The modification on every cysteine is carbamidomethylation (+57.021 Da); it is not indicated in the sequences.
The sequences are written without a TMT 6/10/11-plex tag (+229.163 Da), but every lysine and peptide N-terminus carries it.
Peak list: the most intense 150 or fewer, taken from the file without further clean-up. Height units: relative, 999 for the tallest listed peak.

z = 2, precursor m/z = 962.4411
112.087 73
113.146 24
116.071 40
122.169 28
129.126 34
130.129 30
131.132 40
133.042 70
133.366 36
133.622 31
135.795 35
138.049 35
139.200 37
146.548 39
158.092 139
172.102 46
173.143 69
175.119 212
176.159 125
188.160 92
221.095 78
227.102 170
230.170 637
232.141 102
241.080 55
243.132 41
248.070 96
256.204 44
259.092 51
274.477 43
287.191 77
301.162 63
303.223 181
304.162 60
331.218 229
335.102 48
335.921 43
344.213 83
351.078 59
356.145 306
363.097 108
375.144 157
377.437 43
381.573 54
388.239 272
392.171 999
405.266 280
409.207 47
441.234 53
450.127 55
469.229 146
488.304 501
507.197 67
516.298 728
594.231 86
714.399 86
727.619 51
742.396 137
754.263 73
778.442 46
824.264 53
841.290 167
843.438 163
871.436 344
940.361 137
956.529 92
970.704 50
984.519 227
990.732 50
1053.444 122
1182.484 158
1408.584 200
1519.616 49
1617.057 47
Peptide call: TGQPEELVSCSDCGR
Confidence in the match: 0.99
Modifications: only the fixed ones
Elemental formula: C73[13C]4H127N22[15N]O30S2
Mass error: +0.6 ppm
Explained intensity: 80%
Protein's organism: Homo sapiens
Order not shown by the fragments: P4-E5
Explained peaks:
- 112.087: imm R-NH3
- 129.126: reporter
- 130.129: reporter
- 131.132: reporter
- 133.042: imm C(cam)
- 158.092: y1-NH3
- 175.119: y1
- 227.102: internal PE
- 230.170: intact tag
- 232.141: y2
- 241.080: internal EE-H2O
- 243.132: internal EL
- 248.070: internal SC
- 259.092: internal EE
- 303.223: a1
- 331.218: b1
- 335.102: internal SCS
- 356.145: internal PEE
- 363.097: internal CSD
- 375.144: y3-NH3
- 388.239: b2
- 392.171: y3
- 450.127: internal SCSD
- 469.229: internal PEEL
- 488.304: a3
- 507.197: y4
- 516.298: b3
- 594.231: y5
- 714.399: a5
- 742.396: b5
- 754.263: y6
- 824.264: y7-NH3
- 841.290: y7
- 843.438: a6
- 871.436: b6
- 940.361: y8
- 956.529: a7
- 984.519: b7
- 1053.444: y9
- 1182.484: y10
- 1408.584: y12
- 1519.616: y13-NH3

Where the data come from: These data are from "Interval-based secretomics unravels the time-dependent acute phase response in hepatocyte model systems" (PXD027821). Sample species: Homo sapiens. Recorded for this sample: material: secretome (cell culture supernatant). The digest was prepared with trypsin. Mass spectrometer: Q Exactive.